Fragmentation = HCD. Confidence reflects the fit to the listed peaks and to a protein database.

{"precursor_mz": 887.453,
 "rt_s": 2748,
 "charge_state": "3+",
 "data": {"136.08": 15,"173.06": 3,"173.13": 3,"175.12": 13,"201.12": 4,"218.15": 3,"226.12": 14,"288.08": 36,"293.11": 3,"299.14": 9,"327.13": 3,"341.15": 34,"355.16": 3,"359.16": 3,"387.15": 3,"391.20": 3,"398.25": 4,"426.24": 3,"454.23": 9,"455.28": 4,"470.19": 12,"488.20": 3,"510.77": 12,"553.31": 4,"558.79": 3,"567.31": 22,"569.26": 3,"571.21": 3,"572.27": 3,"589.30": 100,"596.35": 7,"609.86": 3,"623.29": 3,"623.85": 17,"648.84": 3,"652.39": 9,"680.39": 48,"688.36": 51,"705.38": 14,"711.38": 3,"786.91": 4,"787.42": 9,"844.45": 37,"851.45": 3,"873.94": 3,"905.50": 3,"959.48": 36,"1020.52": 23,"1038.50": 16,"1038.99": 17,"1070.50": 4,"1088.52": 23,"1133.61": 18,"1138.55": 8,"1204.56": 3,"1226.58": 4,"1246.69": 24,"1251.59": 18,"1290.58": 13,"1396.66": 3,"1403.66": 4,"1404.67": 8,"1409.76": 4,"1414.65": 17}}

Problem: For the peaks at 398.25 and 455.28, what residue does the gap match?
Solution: For a gap of 57.03, the match is glycine (G), with residue mass 57.02.

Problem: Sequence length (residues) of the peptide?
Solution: Peptide length = 23 residues.

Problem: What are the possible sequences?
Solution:
1. RQLGPQPQDIIYYEDGVVPTTDR (99%)

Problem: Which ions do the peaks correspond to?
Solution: y5 at 589.30; y6 at 688.36; b6 at 680.39; y8 at 844.45; y9 at 959.48; int PQD at 341.15; b11 at 1246.69; y10 at 1088.52; b9 at 1020.52; b10 2+ at 567.31; b10 at 1133.61; y11 at 1251.59; b11 2+ at 623.85; y12 at 1414.65; imm Y at 136.08; int PQ at 226.12; b12 2+ at 705.38; y1 at 175.12; b9 2+ at 510.77; a6 at 652.39; int YY-CO at 299.14; y7 at 787.42; int PQDI at 454.23; b3 at 398.25; b12 at 1409.76; b4 at 455.28; b13 2+ at 786.91; y5-NH3 at 572.27; int YY at 327.13; int YE at 293.11; b10-NH3 2+ at 558.79; int YYED at 571.21; int IYYE at 569.26; int DG at 173.06; b8 at 905.50; y3 at 391.20

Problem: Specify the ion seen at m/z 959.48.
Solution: The m/z 959.48 peak is y9, meaning the last 9 residues (DGVVPTTDR), charge 1+.

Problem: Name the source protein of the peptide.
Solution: T-cell antigen CD7 (CD7, P09564), residues 60 to 82.

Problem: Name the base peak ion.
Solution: Assignment for m/z 589.30: y5, i.e. the last 5 residues (PTTDR), charge 1+.